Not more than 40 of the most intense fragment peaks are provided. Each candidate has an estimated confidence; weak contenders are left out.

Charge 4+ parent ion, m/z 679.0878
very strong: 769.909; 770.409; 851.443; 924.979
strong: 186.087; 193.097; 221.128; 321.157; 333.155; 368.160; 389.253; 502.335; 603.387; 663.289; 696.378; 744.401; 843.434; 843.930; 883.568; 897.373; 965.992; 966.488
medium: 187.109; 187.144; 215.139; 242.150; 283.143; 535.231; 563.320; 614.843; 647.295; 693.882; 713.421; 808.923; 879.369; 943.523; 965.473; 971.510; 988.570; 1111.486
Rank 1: GAGYTFGQDISETFNHTNGLTLITR [high]
Modified residues: none
Theoretical neutral mass: 2712.3144 Da
Intensity explained: 36%
Cleavages seen: 11 of 24
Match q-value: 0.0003
Residues whose order the peaks leave open: G1-G3, Y4-Q8, I10-S11, F14-N15, T17-L20, I23-R25
Interpreted peaks:
mz,ion
186.09,b3+
333.16,internal FGQ
389.25,y3+
502.34,y4+
563.32,y10++
603.39,y5+
693.88,y12++
744.40,y13++
808.92,y14++
843.43,y22+++
843.93,y15-NH3++
879.37,b9-H2O+
897.37,b9+
966.49,y17++
988.57,y9+

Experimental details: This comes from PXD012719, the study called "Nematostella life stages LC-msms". The sample material stems from Nematostella vectensis. For digestion, trypsin was used. For these measurements the instrument was Q Exactive and fragmentation was done by HCD.